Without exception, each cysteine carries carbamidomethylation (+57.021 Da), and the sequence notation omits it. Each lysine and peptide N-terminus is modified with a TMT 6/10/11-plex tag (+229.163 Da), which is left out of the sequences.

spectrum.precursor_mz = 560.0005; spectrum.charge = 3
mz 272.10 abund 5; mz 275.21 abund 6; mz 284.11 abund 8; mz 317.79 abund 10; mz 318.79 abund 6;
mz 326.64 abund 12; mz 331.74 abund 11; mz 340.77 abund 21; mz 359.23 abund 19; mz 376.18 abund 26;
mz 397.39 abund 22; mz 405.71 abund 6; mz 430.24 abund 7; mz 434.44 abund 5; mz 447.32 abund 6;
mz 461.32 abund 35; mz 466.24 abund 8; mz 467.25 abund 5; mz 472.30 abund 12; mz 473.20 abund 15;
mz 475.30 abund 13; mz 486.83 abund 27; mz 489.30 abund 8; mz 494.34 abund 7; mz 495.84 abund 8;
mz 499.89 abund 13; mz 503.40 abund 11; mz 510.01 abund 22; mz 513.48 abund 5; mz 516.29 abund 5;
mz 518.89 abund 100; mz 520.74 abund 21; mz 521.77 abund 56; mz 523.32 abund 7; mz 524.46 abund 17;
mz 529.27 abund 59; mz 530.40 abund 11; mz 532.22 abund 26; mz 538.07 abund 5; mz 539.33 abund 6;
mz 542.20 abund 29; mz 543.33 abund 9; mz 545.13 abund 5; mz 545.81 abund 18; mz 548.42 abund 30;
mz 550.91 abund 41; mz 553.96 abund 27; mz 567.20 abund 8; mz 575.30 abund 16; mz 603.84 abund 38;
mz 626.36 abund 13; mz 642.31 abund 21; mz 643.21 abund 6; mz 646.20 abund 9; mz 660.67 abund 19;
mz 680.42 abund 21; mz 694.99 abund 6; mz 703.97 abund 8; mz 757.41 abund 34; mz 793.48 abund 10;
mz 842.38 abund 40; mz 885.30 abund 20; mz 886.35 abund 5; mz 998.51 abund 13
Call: VHTILQDLGLSPR [firm, 99%]
Intensity explained: 50%; Cleavages seen: 10 of 12; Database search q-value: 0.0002; Neutral mass: 1676.980 Da; Order taken from the database: V1-H2, P12-R13
Assignments:
y2	272.10
b3^2+	284.11
b4^2+	340.77
y3	359.23
b5^2+	397.39
b6^2+	461.32
b2	466.24
y4	472.30
y9^2+	499.89
b7-H2O^2+	510.01
b7^2+	518.89
y5	529.27
y5 M+1	530.40
a3	539.33
parent-H2O^3+	553.96
b8^2+	575.30
b9^2+	603.84
y6	642.31
y6 M+1	643.21
b10^2+	660.67
b4	680.42
b11-H2O^2+	694.99
b11^2+	703.97
y7	757.41
b5	793.48
y9	998.51

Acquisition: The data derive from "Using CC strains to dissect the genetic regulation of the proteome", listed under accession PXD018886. The sample was taken from Mus musculus. Proteins were subjected to digestion with trypsin. How were the spectra acquired? On Orbitrap Fusion Lumos, using CID. MS2 resolution: low (0.5 m/z tolerance).